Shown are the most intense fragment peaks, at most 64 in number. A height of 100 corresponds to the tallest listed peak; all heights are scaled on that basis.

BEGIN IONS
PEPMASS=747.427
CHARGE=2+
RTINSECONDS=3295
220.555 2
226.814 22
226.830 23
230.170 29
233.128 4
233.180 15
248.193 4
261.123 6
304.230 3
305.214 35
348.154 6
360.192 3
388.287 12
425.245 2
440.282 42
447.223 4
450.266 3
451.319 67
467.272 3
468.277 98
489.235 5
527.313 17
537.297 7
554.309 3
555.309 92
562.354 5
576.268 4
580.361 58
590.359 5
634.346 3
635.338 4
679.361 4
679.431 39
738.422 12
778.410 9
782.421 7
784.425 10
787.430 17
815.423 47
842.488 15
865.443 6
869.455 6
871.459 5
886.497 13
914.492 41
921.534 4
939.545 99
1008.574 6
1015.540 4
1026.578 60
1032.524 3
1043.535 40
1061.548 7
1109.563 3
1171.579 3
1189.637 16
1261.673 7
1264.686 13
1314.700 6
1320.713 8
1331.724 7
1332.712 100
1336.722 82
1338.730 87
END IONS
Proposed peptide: (tmtpro)-YSPYVEK(tmtpro) 0.99
Formula: C58[13C]14H110N10[15N]4O19
Theoretical neutral mass: 1492.8423 Da
Explained intensity: 62%
Source protein: Putative sporulation protein R (Bd0231, Q6MR68)
Precursor neutral mass: 1492.839 Da
Fragment ions: 233.13 int(PY-CO); 261.12 int(PY); 305.21 cleaved tag; 348.15 int(SPY); 360.19 int(PYV); 440.28 a1+; 447.22 int(SPYV); 451.32 y1+; 468.28 b1+; 489.24 int(PYVE); 527.31 a2+; 537.30 b2-H2O+; 555.31 b2+; 562.35 y2-H2O+; 580.36 y2+; 634.35 b3-H2O+; 679.43 y3+; 738.42 precursor-H2O++; 787.43 a4+; 815.42 b4+; 842.49 y4+; 886.50 a5+; 914.49 b5+; 921.53 y5-H2O+; 939.55 y5+; 1008.57 y6-H2O+; 1015.54 a6+; 1026.58 y6+; 1043.54 b6+

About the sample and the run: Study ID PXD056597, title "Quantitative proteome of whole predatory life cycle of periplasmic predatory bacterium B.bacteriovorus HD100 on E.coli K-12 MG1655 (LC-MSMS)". Organism(s): Bdellovibrio bacteriovorus HD100. Sample details: strain: HD100 and K-12 MG1655; material: cell pellet; genotype: wild type; medium: Ca/HEPES buffer. enzyme=trypsin. Instrument = Orbitrap Fusion Lumos.